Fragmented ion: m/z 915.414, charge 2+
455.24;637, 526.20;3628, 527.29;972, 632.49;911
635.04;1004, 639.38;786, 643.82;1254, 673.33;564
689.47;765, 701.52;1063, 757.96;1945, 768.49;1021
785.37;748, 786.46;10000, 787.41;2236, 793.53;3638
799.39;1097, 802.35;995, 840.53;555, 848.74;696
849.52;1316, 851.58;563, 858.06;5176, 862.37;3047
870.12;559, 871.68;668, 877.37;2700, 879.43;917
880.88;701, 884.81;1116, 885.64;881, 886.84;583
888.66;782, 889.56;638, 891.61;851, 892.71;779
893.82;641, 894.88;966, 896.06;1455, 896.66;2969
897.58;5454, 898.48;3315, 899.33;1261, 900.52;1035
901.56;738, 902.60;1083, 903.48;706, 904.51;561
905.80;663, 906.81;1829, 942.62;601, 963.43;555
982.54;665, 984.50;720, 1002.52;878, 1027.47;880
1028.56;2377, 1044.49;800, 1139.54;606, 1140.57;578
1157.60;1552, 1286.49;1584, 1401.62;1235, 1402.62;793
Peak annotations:
y5+ 632.49
y6+ 689.47
y7+ 786.46
y9+ 1028.56
y10+ 1157.60
y11+ 1286.49
y11++ 643.82
y12+ 1401.62
y12++ 701.52
y13++ 757.96
y14++ 793.53
y15++ 858.06
b6+ 673.33
b7+ 802.35
b9+ 1044.49
y7-H2O+ 768.49
y10-H2O+ 1139.54
b5-H2O+ 526.20
b9-NH3+ 1027.47
b5-H2O+ iso1 527.29
y7+ iso1 787.41
y12+ iso1 1402.62
Potential peptides:
1. DEALDEENKPGGQQD[+57.0215]K [65%]
Neutral mass: 1828.813 Da

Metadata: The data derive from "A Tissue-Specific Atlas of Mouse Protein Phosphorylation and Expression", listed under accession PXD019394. The sample was obtained from Mus musculus. The sample: run type: fraction series; material: brain; extract: whole proteome, in-gel tryptic digest; fraction: 1. The protease here was trypsin. MS instrument: LTQ Orbitrap | fragmentation: CID. Fragment m/z values are accurate only to about 0.5.